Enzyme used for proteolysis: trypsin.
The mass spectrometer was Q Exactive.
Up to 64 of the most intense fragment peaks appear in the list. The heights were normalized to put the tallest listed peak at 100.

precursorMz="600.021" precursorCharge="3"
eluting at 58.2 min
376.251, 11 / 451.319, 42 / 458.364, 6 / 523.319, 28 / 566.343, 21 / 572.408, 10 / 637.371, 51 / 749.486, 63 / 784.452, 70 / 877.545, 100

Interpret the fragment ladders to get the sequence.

The precursor has m/z 600.021 and charge 3+, which gives a neutral mass of 1797.041 Da.

y ions in order from the C-terminus, measured from water plus a proton (19.018):
y1 451.319: +432.301 = K(+304.21)
y2 566.343: +115.024 = D
y4 784.452: +218.109 = a gap consistent with A + F
Between the last y ion and the whole peptide (MH+): 1013.60 = a gap of unknown composition

b ladder, starting at 1.007 for a proton, read from the N-terminus:
b1 376.251: +375.244 = A with the terminal +304.21
b2 523.319: +147.068 = F
b4 749.486: +226.167 = tentatively L/I + L/I
b5 877.545: +128.059 = Q

Joining the ladders at b 877.545 and y 784.452: 137.06 = H

That gives [+304.2071]-AF[226.167 Da]QH[218.109 Da]DK[+304.2071]; these steps do not settle the rest.

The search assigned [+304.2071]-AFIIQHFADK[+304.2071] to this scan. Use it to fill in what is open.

226.167 Da is II, whose residues add up to 226.168.
218.109 Da is FA, whose residues add up to 218.106.
Total: 1797.043 Da calculated, 1797.041 Da from the precursor.

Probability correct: 99%
Peaks accounted for: b1 = 376.251 | y1 = 451.319 | b2 = 523.319 | y2 = 566.343 | b4 = 749.486 | y4 = 784.452 | b5 = 877.545